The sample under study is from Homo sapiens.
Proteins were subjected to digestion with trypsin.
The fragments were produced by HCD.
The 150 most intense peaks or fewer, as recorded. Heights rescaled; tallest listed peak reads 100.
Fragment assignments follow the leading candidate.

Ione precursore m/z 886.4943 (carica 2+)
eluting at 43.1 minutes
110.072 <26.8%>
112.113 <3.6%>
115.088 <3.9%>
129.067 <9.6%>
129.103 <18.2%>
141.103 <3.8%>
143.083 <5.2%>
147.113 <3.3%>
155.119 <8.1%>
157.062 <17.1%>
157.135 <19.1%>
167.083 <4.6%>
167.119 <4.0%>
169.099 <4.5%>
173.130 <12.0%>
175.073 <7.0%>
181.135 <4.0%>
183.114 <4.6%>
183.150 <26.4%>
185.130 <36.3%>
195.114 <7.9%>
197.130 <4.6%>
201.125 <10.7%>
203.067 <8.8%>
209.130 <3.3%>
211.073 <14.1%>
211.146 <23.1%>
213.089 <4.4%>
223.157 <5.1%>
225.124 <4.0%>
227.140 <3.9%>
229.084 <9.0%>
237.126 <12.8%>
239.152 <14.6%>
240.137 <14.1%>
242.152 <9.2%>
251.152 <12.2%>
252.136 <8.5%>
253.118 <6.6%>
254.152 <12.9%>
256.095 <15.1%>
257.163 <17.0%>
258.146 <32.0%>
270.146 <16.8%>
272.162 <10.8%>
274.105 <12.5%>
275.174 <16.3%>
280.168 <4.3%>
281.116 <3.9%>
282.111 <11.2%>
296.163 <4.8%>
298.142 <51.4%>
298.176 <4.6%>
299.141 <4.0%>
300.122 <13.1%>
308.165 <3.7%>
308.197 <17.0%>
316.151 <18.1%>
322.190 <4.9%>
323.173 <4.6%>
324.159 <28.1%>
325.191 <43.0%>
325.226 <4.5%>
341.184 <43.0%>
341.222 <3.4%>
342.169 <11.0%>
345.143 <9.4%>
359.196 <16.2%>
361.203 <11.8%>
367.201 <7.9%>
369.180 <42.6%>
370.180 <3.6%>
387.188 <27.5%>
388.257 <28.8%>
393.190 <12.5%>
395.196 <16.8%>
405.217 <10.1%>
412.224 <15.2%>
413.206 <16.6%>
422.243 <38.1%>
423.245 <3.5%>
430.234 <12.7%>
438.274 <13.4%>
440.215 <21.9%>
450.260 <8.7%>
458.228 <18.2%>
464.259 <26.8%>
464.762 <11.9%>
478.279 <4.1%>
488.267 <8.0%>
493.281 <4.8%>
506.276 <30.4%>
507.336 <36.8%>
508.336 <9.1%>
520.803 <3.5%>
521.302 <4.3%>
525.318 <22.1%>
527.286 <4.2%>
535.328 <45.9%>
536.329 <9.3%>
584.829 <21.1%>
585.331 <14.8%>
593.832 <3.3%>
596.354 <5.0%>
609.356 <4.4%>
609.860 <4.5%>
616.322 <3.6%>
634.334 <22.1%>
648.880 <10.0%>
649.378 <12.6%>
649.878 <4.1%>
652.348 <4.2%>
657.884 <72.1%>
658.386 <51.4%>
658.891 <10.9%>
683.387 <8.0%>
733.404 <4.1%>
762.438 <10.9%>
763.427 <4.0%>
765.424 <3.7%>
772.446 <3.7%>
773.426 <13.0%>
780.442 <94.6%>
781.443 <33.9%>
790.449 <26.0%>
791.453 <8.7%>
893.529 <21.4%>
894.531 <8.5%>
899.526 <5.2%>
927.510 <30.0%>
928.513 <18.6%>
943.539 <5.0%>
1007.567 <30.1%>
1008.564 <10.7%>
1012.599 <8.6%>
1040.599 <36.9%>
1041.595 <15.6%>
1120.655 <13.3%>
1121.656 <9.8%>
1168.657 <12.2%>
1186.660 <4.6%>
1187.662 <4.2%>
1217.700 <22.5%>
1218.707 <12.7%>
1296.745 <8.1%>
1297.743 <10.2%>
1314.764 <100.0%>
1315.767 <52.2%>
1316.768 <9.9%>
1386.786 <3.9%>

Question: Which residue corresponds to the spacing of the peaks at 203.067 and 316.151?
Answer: Delta = 113.084; match: leucine or isoleucine (L/I) (residue mass 113.084).

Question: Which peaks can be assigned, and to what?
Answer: y1 +K = 147.113, y2 +Q = 275.174, y3 +L = 388.257, y4 +H = 525.318, y5 +A = 596.354, y6 +S = 683.387, y7 +P = 780.442, y8 +L = 893.529, y9 +N = 1007.567, y10 +L = 1120.655, y11 +P = 1217.700, y11^2 = 609.356, y12 +P = 1314.764, y12^2 = 657.884, b2 +N(+0.98)S = 203.067, b3 +L = 316.151, b4 +A = 387.188, b5 +A = 458.228, b8 +PPL = 765.424, y1-H2O = 129.103, y2-H2O = 257.163, y2-NH3 = 258.146, y7-H2O = 762.438, y12-H2O = 1296.745, y12-NH3 = 1297.743, y12-H2O^2 = 648.880, y12-NH3^2 = 649.378, b3-H2O = 298.142, b4-H2O = 369.180, b5-H2O = 440.215, a2 = 175.073, a4 = 359.196, a5 = 430.234, AAP internal = 240.137, SLA-H2O internal = 254.152, SLA internal = 272.162, LPS-H2O internal = 280.168, LPS internal = 298.176, PPL internal = 308.197, AHL internal = 322.190, PLN internal = 325.191, LNL internal = 341.222, PSAH internal = 393.190, NLPS internal = 412.224, PPLN internal = 422.243, PLNL internal = 438.274, PSAHL internal = 506.276, PPLNL internal = 535.328, PSAHLQ internal = 634.334, imm. H = 110.072, b4-H2O+i = 370.180, PPLN internal+i = 423.245, PPLNL internal+i = 536.329, y11^2+i = 609.860, y12-NH3^2+i = 649.878, y12^2+i = 658.386, y12^2+2i = 658.891, y7+i = 781.443, y8+i = 894.531, y9+i = 1008.564, y10+i = 1121.656, y11+i = 1218.707, y12+i = 1315.767, y12+2i = 1316.768

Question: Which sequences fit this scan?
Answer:
1. N(+0.98)SLAAPPLNLPSAHLQK (0.99)

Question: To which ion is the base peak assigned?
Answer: At m/z 1314.764: y12, corresponding to the last 12 residues (PPLNLPSAHLQK), charge 1+.